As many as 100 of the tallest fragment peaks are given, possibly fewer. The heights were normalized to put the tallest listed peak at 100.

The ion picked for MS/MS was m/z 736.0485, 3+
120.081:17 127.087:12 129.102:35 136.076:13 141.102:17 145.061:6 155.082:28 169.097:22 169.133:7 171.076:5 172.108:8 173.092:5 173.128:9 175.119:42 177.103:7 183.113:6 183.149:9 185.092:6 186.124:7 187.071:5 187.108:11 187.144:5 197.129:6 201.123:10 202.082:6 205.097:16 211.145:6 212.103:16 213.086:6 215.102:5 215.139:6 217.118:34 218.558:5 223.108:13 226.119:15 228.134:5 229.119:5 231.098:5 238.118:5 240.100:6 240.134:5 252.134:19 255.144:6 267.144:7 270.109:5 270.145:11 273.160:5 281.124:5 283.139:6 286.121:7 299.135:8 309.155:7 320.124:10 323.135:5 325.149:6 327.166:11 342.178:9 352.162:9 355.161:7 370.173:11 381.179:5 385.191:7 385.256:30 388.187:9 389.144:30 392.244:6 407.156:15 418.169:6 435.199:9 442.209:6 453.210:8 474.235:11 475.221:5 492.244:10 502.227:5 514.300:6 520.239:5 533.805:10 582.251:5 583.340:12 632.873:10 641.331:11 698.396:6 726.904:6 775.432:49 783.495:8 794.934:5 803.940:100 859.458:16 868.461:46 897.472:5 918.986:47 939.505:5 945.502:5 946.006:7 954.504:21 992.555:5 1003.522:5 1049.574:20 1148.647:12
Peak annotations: y1 = 175.119; y3 = 385.256; y4 = 514.300; y6^2+ = 392.244; y9^2+ = 533.805; y10^2+ = 583.340; y11^2+ = 632.873; y12^2+ = 698.396; y13^2+ = 726.904; y14^2+ = 775.432; y15^2+ = 803.940; y16^2+ = 868.461; y17^2+ = 918.986; y18^2+ = 954.504; b2 = 145.061; b3 = 202.082; b4 = 299.135; b5 = 370.173; y8-NH3 = 992.555; y9-NH3 = 1049.574; y10-NH3 = 1148.647; y15-H2O^2+ = 794.934; y16-H2O^2+ = 859.458; y18-H2O^2+ = 945.502; b4-H2O = 281.124; b5-H2O = 352.162; b6-H2O = 453.210; b7-H2O = 582.251; a5 = 342.178; int. GP-CO = 127.087; int. PA-CO = 141.102; int. GP = 155.082; int. PA = 169.097; int. AT = 173.092; int. PI-CO = 183.149; int. EG = 187.071; int. PI = 211.145; int. GGP = 212.103; int. TE-H2O = 213.086; int. GPA = 226.119; int. TE = 231.098; int. PAT-H2O = 252.134; int. PAT = 270.145; int. GGPA = 283.139; int. PGM = 286.121; int. GPAT = 327.166; int. PGMV = 385.191; y18-H2O^2+ M+1 = 946.006
ID: SGGPATEGPGMVVGPELREPIR
How sure: 0.99
PTMs: none
Chemical formula: C94H156N28O31S
Monoisotopic mass: 2205.1212 Da
Precursor error: +1.1 ppm
Matched intensity: 62%
Cleavages seen: 16 of 21
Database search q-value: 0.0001
Neutral mass: 2205.124 Da
Peptide ends: one end was not made by the enzyme

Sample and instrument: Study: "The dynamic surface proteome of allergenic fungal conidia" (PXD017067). Conditions of this sample: organism: Alternaria alternata; material: resting conidia. The digesting enzyme was trypsin. MS used: Q Exactive.